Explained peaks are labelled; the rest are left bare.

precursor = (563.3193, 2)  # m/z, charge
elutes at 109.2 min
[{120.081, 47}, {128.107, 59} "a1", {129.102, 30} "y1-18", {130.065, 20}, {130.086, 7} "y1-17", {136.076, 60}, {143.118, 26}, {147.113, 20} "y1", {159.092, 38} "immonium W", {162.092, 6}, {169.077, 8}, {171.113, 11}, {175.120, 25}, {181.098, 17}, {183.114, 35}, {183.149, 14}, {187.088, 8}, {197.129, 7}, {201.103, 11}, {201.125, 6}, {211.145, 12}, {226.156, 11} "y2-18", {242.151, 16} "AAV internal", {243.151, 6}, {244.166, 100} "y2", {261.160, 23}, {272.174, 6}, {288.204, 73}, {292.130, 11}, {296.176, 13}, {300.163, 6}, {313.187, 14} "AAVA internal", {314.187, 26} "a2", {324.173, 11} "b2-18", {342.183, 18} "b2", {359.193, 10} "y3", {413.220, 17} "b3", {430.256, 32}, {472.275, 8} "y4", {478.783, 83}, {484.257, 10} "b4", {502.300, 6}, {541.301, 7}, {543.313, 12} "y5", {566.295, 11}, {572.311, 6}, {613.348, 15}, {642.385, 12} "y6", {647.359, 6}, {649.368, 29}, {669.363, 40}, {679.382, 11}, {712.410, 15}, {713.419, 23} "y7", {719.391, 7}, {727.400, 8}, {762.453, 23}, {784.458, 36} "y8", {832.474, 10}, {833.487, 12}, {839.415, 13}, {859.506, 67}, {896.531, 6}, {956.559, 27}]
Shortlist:
- [+42.0106]-LWAAVAIDPK | moderate, 75%

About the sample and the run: Material from Bombyx mori was analysed. Peptides were produced with trypsin as the protease. The spectra come from Orbitrap Exploris 480, and fragmentation was by HCD.